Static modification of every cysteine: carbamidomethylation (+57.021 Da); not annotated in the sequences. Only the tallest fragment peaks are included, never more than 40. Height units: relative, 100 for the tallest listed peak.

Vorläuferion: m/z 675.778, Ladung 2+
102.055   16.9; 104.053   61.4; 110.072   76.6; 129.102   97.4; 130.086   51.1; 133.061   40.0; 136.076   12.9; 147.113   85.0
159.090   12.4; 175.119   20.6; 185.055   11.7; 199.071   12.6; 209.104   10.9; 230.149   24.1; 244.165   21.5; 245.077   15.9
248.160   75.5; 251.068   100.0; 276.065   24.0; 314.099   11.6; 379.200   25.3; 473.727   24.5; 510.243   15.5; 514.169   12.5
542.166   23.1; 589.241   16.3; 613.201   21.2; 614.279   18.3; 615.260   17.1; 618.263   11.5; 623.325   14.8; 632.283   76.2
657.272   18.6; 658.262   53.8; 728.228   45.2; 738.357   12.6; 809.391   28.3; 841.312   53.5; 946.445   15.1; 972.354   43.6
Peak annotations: 147.113 y1 | 248.160 y2 | 379.200 y3 | 510.243 y4 | 623.325 y5 | 738.357 y6 | 809.391 y7 | 946.445 y8 | 473.727 y8++ | 618.263 y10++ | 276.065 b2 | 542.166 b4 | 613.201 b5 | 728.228 b6 | 841.312 b7 | 972.354 b8 | 129.102 y1-H2O | 130.086 y1-NH3 | 230.149 y2-H2O | 514.169 a4 | 209.104 int HA | 102.055 E immonium | 104.053 M immonium | 110.072 H immonium
Peptide matches: {"DCEHADIMMTK": "99%"}
Modified residues: only the fixed ones
Theoretical neutral mass: 1349.5414 Da
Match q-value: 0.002
Precursor neutral mass: 1349.541 Da

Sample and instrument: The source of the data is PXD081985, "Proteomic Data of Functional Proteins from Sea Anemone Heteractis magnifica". Sample details: organism: Heteractis magnifica; material: tentacle tissue. The digesting enzyme was trypsin. How were the spectra acquired? On Q Exactive, using HCD.